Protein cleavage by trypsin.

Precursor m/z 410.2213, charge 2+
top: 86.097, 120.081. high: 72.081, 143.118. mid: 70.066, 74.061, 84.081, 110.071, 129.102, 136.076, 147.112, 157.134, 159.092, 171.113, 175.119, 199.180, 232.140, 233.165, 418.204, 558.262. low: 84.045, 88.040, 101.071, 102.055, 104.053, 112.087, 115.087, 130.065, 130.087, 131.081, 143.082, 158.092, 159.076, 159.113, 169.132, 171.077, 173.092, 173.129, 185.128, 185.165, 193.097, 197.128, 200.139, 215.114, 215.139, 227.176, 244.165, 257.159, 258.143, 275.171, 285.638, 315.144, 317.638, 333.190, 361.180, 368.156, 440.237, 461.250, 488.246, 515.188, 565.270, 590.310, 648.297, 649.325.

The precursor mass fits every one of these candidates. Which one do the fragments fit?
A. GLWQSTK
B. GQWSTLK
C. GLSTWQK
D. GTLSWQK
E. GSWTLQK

C: GLSTWQK.

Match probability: 0.90
Peak identities: L/I immonium 86.10, a2+ 143.12, y1-H2O+ 129.10, b2+ 171.11, y1+ 147.11, W immonium 159.09, K-NH3 immonium 84.08, T immonium 74.06, int. LSTW 488.25, y5+ 649.33, Q-NH3 immonium 84.05, y1-NH3+ 130.09, y3+ 461.25, Q immonium 101.07, b3+ 258.14, y2+ 275.17, y2-H2O+ 257.16
Likely also present: TEHM[Oxidation]FFGEGR (3+, m/z 409.51): y1+ 175.12, y2+ 232.14, y3+ 361.18, b3+ 368.16, y4+ 418.20, b4+ 515.19, y5+ 565.27